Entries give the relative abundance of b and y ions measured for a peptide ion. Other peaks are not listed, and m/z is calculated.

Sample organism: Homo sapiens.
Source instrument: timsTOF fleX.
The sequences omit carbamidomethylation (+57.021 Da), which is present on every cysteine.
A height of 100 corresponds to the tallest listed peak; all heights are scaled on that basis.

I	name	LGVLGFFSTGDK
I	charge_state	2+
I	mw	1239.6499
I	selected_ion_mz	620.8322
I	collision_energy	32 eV
#ProductMz	int	annotation
971.483	100	y9
858.399	90	y8
654.309	54	y6
1070.552	36	y10
1127.573	33	y11
1094.552	13	b11

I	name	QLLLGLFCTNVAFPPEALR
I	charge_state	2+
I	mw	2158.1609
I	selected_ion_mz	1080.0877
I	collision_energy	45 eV
#ProductMz	int	annotation
1574.840	100	b14
999.562	98	y9
900.494	83	y8
1113.605	78	y10
829.457	76	y7
945.523	61	b8
1046.570	52	b9
785.492	22	b7

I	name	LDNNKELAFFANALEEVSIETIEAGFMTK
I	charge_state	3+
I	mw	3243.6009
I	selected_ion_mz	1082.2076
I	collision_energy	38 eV
#ProductMz	int	annotation
1124.560	100	b20++
959.981	99	b17++
1126.545	81	y10
997.502	74	y9
910.447	67	b16++
1003.497	67	b18++
1175.084	65	b21++
1060.039	55	b19++
898.463	38	b8
1045.531	38	b9
842.411	35	y15++
1239.629	35	y11
1100.546	17	y20++
896.455	12	y8

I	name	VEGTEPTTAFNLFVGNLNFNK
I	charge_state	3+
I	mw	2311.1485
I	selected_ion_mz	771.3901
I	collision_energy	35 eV
#ProductMz	int	annotation
905.484	100	y8
1052.552	28	y9
898.970	21	y16++
1147.527	21	b11
963.491	15	y17++
886.415	14	b9
1042.526	11	y19++
1033.484	9	b10
1165.636	9	y10
1260.611	3	b12

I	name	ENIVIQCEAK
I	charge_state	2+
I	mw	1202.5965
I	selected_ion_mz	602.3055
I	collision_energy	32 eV
#ProductMz	int	annotation
960.518	100	y8
857.419	54	b7
847.434	46	y7
1074.561	43	y9
986.461	41	b8
1057.498	34	b9

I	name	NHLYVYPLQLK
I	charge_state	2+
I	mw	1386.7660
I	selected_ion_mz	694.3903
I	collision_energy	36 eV
#ProductMz	int	annotation
1000.525	100	b8
860.524	95	y7
1023.587	93	y8
1136.671	37	y9
1128.584	33	b9

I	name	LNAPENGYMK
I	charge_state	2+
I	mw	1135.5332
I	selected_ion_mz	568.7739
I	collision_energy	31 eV
#ProductMz	int	annotation
696.331	100	b7
838.376	86	y7
1023.456	81	y9
909.413	69	y8
741.324	17	y6

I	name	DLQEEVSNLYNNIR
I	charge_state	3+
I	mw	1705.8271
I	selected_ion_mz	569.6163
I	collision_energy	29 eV
#ProductMz	int	annotation
906.479	100	y7
801.362	90	b7
993.511	76	y8
1092.580	52	y9
1221.622	34	y10
915.405	15	b8

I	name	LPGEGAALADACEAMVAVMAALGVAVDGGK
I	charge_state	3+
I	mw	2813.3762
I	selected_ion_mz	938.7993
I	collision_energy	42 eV
#ProductMz	int	annotation
957.536	100	y11
895.452	52	b10
1187.645	52	y13
1126.520	46	b12
1088.577	45	y12
815.462	35	y9
960.473	30	y20++
886.499	17	y10
966.489	17	b11

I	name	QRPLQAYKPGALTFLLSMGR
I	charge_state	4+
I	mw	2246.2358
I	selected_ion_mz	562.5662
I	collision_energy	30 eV
#ProductMz	int	annotation
985.558	100	b8
1210.669	89	b11
857.463	44	b7
924.497	36	y8
823.449	16	y7

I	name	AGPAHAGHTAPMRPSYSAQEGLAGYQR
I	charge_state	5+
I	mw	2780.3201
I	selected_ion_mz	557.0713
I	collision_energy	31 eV
#ProductMz	int	annotation
845.399	100	b17++
880.918	75	b18++
1037.979	55	b21++
944.947	54	b19++
699.332	46	b8
715.339	37	y13++
800.380	35	b9
893.448	26	y8
871.417	25	b10
1021.506	24	y9
991.481	23	y18++

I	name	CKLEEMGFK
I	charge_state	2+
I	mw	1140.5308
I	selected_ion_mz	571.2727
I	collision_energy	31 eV
#ProductMz	int	annotation
853.412	100	y7
791.343	93	b6
611.286	71	y5
995.432	65	b8
660.302	45	b5
981.507	32	y8